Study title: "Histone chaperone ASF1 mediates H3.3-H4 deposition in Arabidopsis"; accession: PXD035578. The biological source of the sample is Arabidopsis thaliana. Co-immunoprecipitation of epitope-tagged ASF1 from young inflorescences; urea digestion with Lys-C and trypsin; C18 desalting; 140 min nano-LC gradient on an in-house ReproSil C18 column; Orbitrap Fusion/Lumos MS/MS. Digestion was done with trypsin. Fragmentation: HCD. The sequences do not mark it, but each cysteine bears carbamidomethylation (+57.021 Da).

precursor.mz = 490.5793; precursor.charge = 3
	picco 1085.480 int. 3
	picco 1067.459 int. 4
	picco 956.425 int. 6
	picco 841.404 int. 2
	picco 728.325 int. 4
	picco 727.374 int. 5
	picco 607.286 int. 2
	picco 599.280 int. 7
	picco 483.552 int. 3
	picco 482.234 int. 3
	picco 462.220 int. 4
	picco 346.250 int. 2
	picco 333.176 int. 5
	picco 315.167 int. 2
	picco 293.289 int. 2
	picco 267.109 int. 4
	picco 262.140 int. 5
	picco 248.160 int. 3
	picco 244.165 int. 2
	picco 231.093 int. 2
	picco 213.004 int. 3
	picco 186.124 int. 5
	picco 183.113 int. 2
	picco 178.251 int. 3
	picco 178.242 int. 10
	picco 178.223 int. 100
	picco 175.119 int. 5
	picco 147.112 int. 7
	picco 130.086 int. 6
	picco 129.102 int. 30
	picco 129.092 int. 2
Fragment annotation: 147.112 (y(1)), 262.140 (y(2)), 333.176 (y(3)), 462.220 (y(4)), 599.280 (y(5)), 728.325 (y(6)), 841.404 (y(7)), 956.425 (y(8)), 1085.480 (y(9)), 607.286 (y(10)²⁺), 315.167 (b(6)²⁺), 129.102 (y(1)-H2O), 130.086 (y(1)-NH3), 1067.459 (y(9)-H2O), 183.113 (b(2)-NH3)
Peptide: KAGKEDIQ[Deamidated]HEADK
Certainty: very strong
PTMs: deamidation on Q8; Error: +0.2 ppm; Cleavages seen: 10 of 12; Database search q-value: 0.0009; Residues the ladder does not order: K1-G3